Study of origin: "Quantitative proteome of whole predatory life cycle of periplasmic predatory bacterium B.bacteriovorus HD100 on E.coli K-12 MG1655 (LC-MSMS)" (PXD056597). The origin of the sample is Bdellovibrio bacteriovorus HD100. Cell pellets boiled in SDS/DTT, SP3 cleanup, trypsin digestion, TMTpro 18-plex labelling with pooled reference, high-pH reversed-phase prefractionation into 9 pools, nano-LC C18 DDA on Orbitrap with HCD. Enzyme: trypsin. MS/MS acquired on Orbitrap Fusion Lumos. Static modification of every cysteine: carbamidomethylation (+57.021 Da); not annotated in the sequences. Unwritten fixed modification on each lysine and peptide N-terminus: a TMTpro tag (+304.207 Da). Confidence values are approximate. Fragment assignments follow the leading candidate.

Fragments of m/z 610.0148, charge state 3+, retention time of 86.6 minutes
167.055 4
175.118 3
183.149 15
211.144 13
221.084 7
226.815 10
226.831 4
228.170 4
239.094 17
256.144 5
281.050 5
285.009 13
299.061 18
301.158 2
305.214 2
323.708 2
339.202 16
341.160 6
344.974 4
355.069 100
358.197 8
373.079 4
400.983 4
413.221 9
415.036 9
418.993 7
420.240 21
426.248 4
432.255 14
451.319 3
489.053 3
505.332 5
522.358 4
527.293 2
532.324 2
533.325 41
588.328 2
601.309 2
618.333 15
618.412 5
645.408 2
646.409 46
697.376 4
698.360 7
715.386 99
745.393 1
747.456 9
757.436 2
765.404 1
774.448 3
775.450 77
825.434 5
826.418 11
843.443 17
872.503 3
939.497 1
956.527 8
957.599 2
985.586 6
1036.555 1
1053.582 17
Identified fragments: [(175.118, "y1"), (432.255, "y4"), (618.333, "y5"), (715.386, "y6"), (358.197, "y6(2+)"), (843.443, "y7"), (956.527, "y8"), (1053.582, "y9"), (527.293, "y9(2+)"), (420.240, "b1"), (533.325, "b2"), (646.409, "b3"), (775.450, "b4"), (872.503, "b5"), (985.586, "b6"), (601.309, "y5-NH3"), (301.158, "y5-NH3(2+)"), (697.376, "y6-H2O"), (698.360, "y6-NH3"), (825.434, "y7-H2O"), (826.418, "y7-NH3"), (413.221, "y7-H2O(2+)"), (939.497, "y8-NH3"), (1036.555, "y9-NH3"), (757.436, "b4-H2O"), (505.332, "a2"), (618.412, "a3"), (747.456, "a4"), (183.149, "internal PL-CO"), (211.144, "internal PL"), (339.202, "internal PLQ"), (341.160, "internal PWG"), (305.214, "cleaved tag")]
Interpretation: DLLEPLQPWGISR
Confidence: confident, 99%
Also possible: -
Calculated monoisotopic mass: 1827.0215 Da
Explained intensity: 67%
Bond coverage: 10 of 12
Protein: Heptosyltransferase (Bd2366, Q6MKM2)
Observed mass: 1827.023 Da
Order not fixed by the main ion series: G10-S12